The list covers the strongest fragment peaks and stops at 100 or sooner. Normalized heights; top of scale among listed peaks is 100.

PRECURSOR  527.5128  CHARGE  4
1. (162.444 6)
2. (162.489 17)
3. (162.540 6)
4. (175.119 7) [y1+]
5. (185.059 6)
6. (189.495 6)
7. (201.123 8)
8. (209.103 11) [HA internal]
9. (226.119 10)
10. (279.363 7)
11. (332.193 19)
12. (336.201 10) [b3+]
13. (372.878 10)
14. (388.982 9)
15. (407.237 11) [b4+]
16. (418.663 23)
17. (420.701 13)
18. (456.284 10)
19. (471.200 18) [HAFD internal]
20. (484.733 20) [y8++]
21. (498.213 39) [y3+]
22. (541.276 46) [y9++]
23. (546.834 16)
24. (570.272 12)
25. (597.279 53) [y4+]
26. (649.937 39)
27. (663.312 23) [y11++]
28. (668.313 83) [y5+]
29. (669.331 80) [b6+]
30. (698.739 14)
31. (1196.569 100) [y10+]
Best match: VVHAFDIEDLGDKAVYC[+57.0215]R
Estimated probability: 99%
Modified residues: carbamidomethylation on C17; Theoretical neutral mass: 2106.0204 Da; Share of listed intensity explained: 68%; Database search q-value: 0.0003; Stretches of unproven order: V1-H3, F5-D6, G11-K13, Y16-C17

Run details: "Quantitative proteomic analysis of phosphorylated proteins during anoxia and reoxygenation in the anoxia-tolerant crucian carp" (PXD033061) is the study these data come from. This one is from Carassius carassius. Sample conditions: material: brain; extract: phosphopeptides (TiO2 enrichment). Digested with trypsin. Acquired on Q Exactive.